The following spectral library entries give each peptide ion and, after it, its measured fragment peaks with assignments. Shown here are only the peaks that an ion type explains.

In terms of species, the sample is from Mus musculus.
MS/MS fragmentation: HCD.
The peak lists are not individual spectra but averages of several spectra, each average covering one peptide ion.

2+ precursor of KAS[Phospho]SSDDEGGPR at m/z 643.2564
1086.368 (19) "y(10)" | 1059.430 (247) "y(11)-H3PO4" | 988.390 (307) "y(10)-H3PO4" | 919.367 (172) "y(9)" | 901.358 (17) "y(9)-H2O"
832.344 (83) "y(8)" | 745.305 (21) "y(7)" | 673.269 (26) "b(7)-H3PO4" | 634.740 (17) "parent-NH3²⁺" | 634.246 (13) "parent-H2O²⁺"
630.280 (74) "y(6)" | 594.264 (999) "parent-H3PO4²⁺" | 558.253 (18) "b(6)-H3PO4" | 515.254 (133) "y(5)" | 386.213 (103) "y(4)"
312.163 (21) "y(3)-NH3" | 272.169 (209) "y(2)" | 269.159 (75) "b(3)-H3PO4" | 255.144 (20) "y(2)-NH3" | 254.159 (14) "y(2)-H2O"
200.138 (270) "b(2)" | 183.112 (86) "b(2)-NH3" | 182.128 (17) "b(2)-H2O" | 175.118 (23) "y(1)" | 155.080 (18) "GP internal"
112.087 (25) "imm. R-NH3" | 102.055 (25) "imm. E" | 101.107 (65) "a(1)"
P(correct): 95%

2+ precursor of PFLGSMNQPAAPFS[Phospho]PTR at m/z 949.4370
1556.798 (56) "y(15)-H3PO4 isotope" | 1555.775 (133) "y(15)-H3PO4" | 1442.671 (216) "y(14)-H3PO4" | 1385.660 (67) "y(13)-H3PO4" | 1298.633 (120) "y(12)-H3PO4"
1167.583 (178) "y(11)-H3PO4" | 1134.491 (48) "y(10)-NH3" | 1023.463 (359) "y(9)" | 925.488 (999) "y(9)-H3PO4" | 900.444 (62) "parent-H3PO4²⁺"
875.407 (185) "b(8)" | 858.384 (147) "b(8)-NH3" | 855.386 (60) "y(7)" | 829.426 (57) "y(8)-H3PO4 isotope" | 828.435 (57) "y(8)-H3PO4"
785.347 (162) "y(6) isotope" | 784.332 (355) "y(6)" | 758.393 (50) "y(7)-H3PO4 isotope" | 757.399 (127) "y(7)-H3PO4" | 747.350 (142) "b(7)"
688.372 (40) "y(6)-H3PO4 2nd isotope" | 687.359 (149) "y(6)-H3PO4 isotope" | 686.365 (714) "y(6)-H3PO4" | 540.223 (42) "y(4)" | 527.272 (37) "y(10)-H3PO4²⁺"
484.253 (62) "b(5)-H2O" | 442.243 (44) "y(4)-H3PO4" | 415.233 (65) "b(4)" | 373.219 (407) "y(3)" | 358.211 (140) "b(3)"
245.128 (677) "b(2)" | 226.118 (71) "QP internal" | 217.133 (471) "a(2)" | 175.119 (58) "y(1)"
P(correct): 99%